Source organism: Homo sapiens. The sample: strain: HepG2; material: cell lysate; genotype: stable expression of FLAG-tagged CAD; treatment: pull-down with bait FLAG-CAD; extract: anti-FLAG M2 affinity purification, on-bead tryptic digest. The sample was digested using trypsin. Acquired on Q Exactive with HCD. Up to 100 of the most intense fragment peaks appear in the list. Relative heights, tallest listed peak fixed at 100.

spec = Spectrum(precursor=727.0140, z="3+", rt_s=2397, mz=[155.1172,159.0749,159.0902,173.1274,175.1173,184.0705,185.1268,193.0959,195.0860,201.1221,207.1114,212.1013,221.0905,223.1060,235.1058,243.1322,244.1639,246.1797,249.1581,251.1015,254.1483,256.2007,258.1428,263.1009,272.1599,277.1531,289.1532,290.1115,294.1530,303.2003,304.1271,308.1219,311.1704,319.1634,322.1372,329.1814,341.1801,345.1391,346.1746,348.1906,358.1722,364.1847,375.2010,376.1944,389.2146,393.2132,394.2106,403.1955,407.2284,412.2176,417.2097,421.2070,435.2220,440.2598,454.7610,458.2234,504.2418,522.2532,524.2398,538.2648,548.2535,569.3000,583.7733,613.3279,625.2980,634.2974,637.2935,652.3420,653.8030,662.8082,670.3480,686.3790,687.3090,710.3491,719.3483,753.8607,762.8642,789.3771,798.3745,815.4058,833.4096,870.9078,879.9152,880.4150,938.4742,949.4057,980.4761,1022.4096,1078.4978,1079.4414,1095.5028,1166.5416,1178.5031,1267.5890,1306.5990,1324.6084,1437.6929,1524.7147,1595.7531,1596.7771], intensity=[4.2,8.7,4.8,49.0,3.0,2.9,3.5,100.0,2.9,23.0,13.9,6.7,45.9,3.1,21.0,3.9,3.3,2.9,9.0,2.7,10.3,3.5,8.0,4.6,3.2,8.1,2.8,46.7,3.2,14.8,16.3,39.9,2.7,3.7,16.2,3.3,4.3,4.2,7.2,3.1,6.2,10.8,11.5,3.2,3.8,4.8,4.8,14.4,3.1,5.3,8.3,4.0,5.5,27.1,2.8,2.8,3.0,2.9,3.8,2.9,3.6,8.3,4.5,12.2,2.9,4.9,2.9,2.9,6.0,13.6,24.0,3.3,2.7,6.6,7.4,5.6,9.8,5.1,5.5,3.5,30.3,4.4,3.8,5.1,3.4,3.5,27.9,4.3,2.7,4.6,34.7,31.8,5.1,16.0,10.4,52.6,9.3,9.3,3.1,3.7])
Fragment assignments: {"a2": 193.0959, "y12": 1324.6084, "SL-CO internal": 173.1274, "b3-H2O": 290.1115, "b2": 221.0905, "b3": 308.1219, "y9": 1095.5028, "y10": 1166.5416, "y7": 833.4096, "y8": 980.4761, "y4": 440.2598, "y6": 670.3480, "SL internal": 201.1221, "YA internal": 235.1058, "YAS-H2O internal": 304.1271, "YAS internal": 322.1372, "y11": 1267.5890, "y3": 303.2003, "b4-H2O": 403.1955, "YA-CO internal": 207.1114, "y12++": 662.8082, "YSL internal": 364.1847, "y12-H2O": 1306.5990, "ASL-H2O internal": 254.1483, "y14++": 762.8642, "y13": 1437.6929, "y14": 1524.7147, "LY-CO internal": 249.1581, "AS internal": 159.0749, "y5": 569.3000, "y7++": 417.2097, "LY internal": 277.1531, "SLG internal": 258.1428, "y13++": 719.3483, "YSL-H2O internal": 346.1746, "y13-H2O++": 710.3491, "y12-H2O++": 653.8030, "y14-H2O++": 753.8607, "SLYA internal": 435.2220, "y16++ M+1": 880.4150, "y15-H2O++": 789.3771, "y11++": 634.2974, "a4": 393.2132, "DF internal": 263.1009, "y10++": 583.7733, "y16-H2O++": 870.9078, "GTAD internal": 345.1391, "b4": 421.2070, "y16++": 879.9152, "y9++": 548.2535, "y7-H2O": 815.4058, "ASLG internal": 329.1814, "ASL internal": 272.1599, "HGV internal": 294.1530, "YS-CO internal": 223.1060, "LYA internal": 348.1906, "y15": 1595.7531, "y6-H2O": 652.3420, "b6-H2O": 637.2935, "y11-H2O++": 625.2980, "HG internal": 195.0860, "y2": 246.1797, "YS internal": 251.1015}
Best candidate: GYSLYASLGTADFYTEHGVK
Estimated probability: 99%
Not ruled out: none
PTMs: none
Chemical formula: C100H143N23O32
Error: -3.1 ppm
Source protein: Multifunctional protein CAD (CAD, P27708)
Taxon: Homo sapiens
Termini: one end was not made by the enzyme
Order not fixed by the main ion series: G1-Y2, V19-K20